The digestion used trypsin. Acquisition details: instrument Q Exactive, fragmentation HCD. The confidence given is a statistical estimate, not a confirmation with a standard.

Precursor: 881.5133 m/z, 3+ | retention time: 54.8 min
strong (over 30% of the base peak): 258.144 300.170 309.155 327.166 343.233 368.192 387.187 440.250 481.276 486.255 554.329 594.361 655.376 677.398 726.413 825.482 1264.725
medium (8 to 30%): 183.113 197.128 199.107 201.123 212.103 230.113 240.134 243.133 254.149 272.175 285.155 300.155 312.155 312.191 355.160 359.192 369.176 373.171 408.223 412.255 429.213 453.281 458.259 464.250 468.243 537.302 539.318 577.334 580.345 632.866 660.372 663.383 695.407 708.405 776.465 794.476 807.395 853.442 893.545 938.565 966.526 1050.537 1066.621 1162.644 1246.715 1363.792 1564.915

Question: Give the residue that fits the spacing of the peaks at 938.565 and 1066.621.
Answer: Between the peaks lies a gap of 128.056, matching glutamine (Q), for which the residue mass is 128.059.

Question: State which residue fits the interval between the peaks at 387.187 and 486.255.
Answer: For a gap of 99.068, the match is valine (V), with residue mass 99.068.

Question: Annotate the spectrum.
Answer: 343.233 -> y3+, 554.329 -> y5+, 655.376 -> y6+, 726.413 -> y7+, 825.482 -> y8+, 938.565 -> y9+, 1066.621 -> y10+, 1264.725 -> y12+, 632.866 -> y12++, 1363.792 -> y13+, 258.144 -> b3+, 387.187 -> b4+, 486.255 -> b5+, 853.442 -> b9+, 966.526 -> b10+, 440.250 -> y4-NH3+, 537.302 -> y5-NH3+, 708.405 -> y7-H2O+, 1246.715 -> y12-H2O+, 240.134 -> b3-H2O+, 369.176 -> b4-H2O+, 468.243 -> b5-H2O+, 1162.644 -> b12-H2O+, 359.192 -> a4+, 458.259 -> a5+, 183.113 -> internal-TV-H2O, 197.128 -> internal-VP, 199.107 -> internal-PT, 201.123 -> internal-TV, 212.103 -> internal-PN, 230.113 -> internal-TQ, 243.133 -> internal-IE, 254.149 -> internal-PVG, 285.155 -> internal-GNI, 300.155 -> internal-GIE, 309.155 -> internal-PNP, 327.166 -> internal-PTQ, 368.192 -> internal-PVGN, 408.223 -> internal-PNPV, 412.255 -> internal-QLVA, 481.276 -> internal-PVGNI, 539.318 -> internal-PTQLV, 594.361 -> internal-PVGNII

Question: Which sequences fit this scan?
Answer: SGIEVPVGNIITVVPTQLVATPNPVK, 0.99

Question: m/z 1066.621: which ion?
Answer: Ion: y10+. m/z: 1066.621. Corresponds to the last 10 residues (QLVATPNPVK), charge 1+.

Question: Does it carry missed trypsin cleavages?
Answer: Zero.

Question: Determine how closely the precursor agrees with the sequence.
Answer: The theoretical value, m/z 881.5091, yields a relative error of +4.8 ppm.

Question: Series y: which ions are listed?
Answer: y3, y5, y6, y7, y8, y9, y10, y12 and y13.